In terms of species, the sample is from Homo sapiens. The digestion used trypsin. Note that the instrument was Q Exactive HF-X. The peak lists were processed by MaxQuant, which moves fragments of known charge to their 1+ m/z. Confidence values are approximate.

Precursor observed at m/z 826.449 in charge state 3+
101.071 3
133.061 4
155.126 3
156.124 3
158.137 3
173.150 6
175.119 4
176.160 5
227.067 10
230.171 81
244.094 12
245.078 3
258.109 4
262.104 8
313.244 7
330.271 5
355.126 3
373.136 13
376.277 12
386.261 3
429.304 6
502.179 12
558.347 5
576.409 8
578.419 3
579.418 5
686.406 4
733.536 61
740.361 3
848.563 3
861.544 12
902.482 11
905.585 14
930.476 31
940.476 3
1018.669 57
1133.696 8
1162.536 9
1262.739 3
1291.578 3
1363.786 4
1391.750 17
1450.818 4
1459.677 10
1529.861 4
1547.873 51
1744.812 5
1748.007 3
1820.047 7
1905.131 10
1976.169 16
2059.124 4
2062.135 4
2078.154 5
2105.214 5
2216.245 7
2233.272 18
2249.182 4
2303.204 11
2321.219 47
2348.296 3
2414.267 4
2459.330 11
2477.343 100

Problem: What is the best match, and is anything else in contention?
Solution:
1. (ac)-SDQEAK(tmt)PSTEDLGDK(tmt)K(tmt) [0.99]

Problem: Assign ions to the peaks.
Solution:
376.277  y_1
733.536  y_2
848.563  y_3
905.585  y_4
1018.669  y_5
1133.696  y_6
1262.739  y_7
1363.786  y_8
1450.818  y_9
1547.873  y_10
1905.131  y_11
1976.169  y_12
2105.214  y_13
2233.272  y_14
2348.296  y_15
245.078  b_2
373.136  b_3
502.179  b_4
930.476  b_6
1459.677  b_11
1744.812  b_14
558.347  y_6-H2O²⁺
1529.861  y_10-H2O
2216.245  y_14-NH3
227.067  b_2-H2O
355.126  b_3-H2O
902.482  a_6
2477.343  parent
244.094  internal DQ
258.109  internal QE
429.304  internal AK(tmt)
686.406  internal QEAK(tmt)
101.071  imm. Q
230.171  intact tag

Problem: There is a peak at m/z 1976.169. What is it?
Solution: The peak at m/z 1976.169 is the ion y_12, which here means the last 12 residues (AKPSTEDLGDKK), charge 1+.